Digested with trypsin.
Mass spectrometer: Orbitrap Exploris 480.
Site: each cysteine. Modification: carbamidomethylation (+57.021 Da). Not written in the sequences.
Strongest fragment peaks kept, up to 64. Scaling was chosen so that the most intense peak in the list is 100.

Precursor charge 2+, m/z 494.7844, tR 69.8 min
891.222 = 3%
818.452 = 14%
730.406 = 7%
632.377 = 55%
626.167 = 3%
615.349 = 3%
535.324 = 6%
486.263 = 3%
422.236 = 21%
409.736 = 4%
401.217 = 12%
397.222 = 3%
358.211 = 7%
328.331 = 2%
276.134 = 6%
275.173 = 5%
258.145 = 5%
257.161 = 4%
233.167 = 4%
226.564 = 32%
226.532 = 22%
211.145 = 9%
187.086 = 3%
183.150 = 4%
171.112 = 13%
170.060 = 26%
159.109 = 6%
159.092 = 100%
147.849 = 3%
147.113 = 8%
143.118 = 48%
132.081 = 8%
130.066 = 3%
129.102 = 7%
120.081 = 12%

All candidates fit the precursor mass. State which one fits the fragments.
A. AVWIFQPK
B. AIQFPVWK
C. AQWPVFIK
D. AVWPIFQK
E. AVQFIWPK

The answer is D, AVWPIFQK.

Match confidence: high, 99%
Fragment assignments: 147.113 [y1], 275.173 [y2], 422.236 [y3], 535.324 [y4], 632.377 [y5], 818.452 [y6], 409.736 [y6++], 171.112 [b2], 129.102 [y1-H2O], 257.161 [y2-H2O], 258.145 [y2-NH3], 615.349 [y5-NH3], 401.217 [y6-NH3++], 143.118 [a2], 486.263 [precursor-NH3++], 183.150 [PI-CO internal], 211.145 [PI internal], 276.134 [FQ internal], 358.211 [PIF internal], 397.222 [WPI internal], 120.081 [imm(F)], 159.092 [imm(W)]